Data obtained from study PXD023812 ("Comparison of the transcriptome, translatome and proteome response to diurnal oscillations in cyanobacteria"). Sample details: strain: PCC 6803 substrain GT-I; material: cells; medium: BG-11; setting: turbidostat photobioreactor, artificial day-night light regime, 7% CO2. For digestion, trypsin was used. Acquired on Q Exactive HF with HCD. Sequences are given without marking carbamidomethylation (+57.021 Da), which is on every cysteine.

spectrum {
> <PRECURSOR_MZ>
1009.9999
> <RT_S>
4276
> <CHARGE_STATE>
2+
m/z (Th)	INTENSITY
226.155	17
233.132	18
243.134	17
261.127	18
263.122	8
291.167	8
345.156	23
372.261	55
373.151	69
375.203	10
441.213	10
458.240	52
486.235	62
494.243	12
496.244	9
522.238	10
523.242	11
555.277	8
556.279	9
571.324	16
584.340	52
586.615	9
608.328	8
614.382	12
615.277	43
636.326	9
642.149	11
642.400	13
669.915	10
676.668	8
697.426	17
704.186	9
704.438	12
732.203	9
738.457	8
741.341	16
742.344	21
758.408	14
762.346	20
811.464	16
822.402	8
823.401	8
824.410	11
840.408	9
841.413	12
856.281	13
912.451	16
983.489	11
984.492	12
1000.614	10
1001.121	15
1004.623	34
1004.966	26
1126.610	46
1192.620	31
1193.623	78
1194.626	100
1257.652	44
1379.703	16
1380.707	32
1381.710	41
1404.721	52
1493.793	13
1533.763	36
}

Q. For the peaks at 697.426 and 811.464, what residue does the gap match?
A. Difference 114.038, in line with asparagine (N) (residue mass 114.043).

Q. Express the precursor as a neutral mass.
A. A neutral mass of 2017.985 Da follows from (m/z − 1.00728) × 2.

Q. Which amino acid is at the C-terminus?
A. That is lysine (K).

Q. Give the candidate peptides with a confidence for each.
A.
  (-17.03)-QNFIEFMDSLNLPDPKK, very high

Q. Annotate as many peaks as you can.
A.
* 345.156 = a3
* 372.261 = y3
* 373.151 = b3
* 375.203 = internal-NFI
* 458.240 = a4
* 486.235 = b4
* 584.340 = y5
* 615.277 = b5
* 697.426 = y6
* 762.346 = b6
* 811.464 = y7
* 1126.610 = y10
* 1257.652 = y11
* 1404.721 = y12
* 1533.763 = y13

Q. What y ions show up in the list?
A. y3, y5, y6, y7, y10, y11, y12 and y13.

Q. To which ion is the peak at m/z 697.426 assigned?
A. The peak at m/z 697.426 belongs to y6, i.e. the last 6 residues (LPDPKK), charge 1+.

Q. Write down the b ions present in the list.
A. b3, b4, b5 and b6.

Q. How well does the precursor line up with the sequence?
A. The calculated value is m/z 1009.9982, and the resulting error is +1.7 ppm.